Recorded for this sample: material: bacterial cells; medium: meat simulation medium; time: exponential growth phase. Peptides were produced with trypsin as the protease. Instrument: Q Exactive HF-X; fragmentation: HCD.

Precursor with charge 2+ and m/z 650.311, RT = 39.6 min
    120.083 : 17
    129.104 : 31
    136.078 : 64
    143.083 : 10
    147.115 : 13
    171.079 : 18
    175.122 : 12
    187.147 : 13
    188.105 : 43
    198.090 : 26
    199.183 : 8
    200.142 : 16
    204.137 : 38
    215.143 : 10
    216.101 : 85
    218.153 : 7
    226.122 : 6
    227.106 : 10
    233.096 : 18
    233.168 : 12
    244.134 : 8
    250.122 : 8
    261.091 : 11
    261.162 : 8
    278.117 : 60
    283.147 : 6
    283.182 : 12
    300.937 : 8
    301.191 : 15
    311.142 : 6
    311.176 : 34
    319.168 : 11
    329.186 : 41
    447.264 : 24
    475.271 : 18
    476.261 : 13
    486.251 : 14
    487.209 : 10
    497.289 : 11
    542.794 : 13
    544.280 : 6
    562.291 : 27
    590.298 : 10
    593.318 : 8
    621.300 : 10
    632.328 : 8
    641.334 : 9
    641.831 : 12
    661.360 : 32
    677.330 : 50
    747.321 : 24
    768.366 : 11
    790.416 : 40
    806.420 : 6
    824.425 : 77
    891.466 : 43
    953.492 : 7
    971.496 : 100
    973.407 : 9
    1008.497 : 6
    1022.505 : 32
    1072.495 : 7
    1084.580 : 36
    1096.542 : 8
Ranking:
- YNMTLSDSNVR, confident, 99%
PTMs: none | Explained intensity: 25% | Cleavages seen: 7 of 10 | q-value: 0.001 | Observed mass: 1298.607 Da | Order taken from the database: Y1-N2, S8-V10
Explained peaks: imm(Y) = 136.078; y1 = 175.122; a2 = 250.122; b2-NH3 = 261.091; b2 = 278.117; y4 = 475.271; y5 = 590.298; y6 = 677.330; y7 = 790.416; y8 = 891.466; y9 = 1022.505
Another precursor seems to contribute: NTLFYVDKDGK [z=2] - y1 = 147.115; y2 = 204.137; b2 = 216.101; y3 = 319.168; b3 = 329.186; y4 = 447.264; y5 = 562.291; y6 = 661.360; y7 = 824.425; y8 = 971.496; y9 = 1084.580; b9 = 1096.542